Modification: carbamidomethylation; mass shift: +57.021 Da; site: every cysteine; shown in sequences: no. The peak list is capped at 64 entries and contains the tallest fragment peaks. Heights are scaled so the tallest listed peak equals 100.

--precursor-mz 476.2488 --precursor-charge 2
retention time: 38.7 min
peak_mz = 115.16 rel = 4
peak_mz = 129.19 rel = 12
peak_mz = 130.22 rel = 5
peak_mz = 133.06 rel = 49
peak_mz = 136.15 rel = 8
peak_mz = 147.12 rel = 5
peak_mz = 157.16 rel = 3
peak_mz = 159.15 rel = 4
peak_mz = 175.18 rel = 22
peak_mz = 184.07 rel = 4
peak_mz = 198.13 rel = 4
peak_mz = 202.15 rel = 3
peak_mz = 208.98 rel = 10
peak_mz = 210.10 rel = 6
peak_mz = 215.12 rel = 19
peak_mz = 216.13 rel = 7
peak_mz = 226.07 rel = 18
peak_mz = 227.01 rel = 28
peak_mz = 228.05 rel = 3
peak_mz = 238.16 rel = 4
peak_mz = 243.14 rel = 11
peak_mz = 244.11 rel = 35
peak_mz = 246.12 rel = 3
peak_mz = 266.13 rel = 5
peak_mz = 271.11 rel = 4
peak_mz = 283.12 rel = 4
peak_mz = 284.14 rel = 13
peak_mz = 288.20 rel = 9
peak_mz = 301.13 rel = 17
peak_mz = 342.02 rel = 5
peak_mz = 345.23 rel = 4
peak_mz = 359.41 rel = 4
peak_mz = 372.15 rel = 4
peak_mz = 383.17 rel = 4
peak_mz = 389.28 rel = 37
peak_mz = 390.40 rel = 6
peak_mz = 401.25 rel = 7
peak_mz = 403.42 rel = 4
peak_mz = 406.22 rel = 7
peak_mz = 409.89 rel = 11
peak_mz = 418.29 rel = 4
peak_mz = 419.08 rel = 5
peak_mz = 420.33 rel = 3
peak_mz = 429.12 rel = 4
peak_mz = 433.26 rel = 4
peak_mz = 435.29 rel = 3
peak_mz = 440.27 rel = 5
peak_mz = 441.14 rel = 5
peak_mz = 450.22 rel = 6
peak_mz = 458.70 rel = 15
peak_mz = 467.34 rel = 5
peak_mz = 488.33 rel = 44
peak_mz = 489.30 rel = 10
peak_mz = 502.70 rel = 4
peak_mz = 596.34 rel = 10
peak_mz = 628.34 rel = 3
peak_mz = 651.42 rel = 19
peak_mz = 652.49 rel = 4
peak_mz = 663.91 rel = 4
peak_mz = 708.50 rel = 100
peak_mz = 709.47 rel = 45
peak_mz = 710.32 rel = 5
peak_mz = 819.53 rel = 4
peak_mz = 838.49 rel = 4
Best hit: DQGYVTLR
Estimated confidence: 0.99
Modifications: none
Formula: C41H66N12O14
Mass error: +0.9 ppm
Intensity explained: 60%
Bond coverage: 6 of 7
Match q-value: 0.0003
Source protein: Large ribosomal subunit protein uL2 (rplB, A9W4Q4)
Order not fixed by the main ion series: D1-Q2
Assignments: 136.15: Imm-Y, 157.16: y1-H2O+, 175.18: y1+, 226.07: b2-H2O+, 227.01: b2-NH3+, 244.11: b2+, 283.12: b3-H2O+, 284.14: b3-NH3+, 288.20: y2+, 301.13: b3+, 389.28: y3+, 390.40: y3+ iso1, 409.89: y7-H2O++, 488.33: y4+, 489.30: y4+ iso1, 651.42: y5+, 652.49: y5+ iso1, 708.50: y6+, 709.47: y6+ iso1, 819.53: y7-NH3+

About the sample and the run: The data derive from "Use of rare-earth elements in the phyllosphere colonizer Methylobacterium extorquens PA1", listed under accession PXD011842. Sample from Methylorubrum extorquens PA1. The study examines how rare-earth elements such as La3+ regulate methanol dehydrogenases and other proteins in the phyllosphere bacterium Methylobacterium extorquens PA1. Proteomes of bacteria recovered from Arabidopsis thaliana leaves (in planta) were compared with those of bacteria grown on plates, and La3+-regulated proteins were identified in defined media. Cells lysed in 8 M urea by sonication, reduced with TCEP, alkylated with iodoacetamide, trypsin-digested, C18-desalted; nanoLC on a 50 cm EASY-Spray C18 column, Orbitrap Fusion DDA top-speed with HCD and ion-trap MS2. Experimental condition: strain: PA1; material: bacterial cells. enzyme=trypsin. MS instrument: Orbitrap Fusion | fragmentation: HCD. Expect fragment mass errors of up to 0.5 m/z.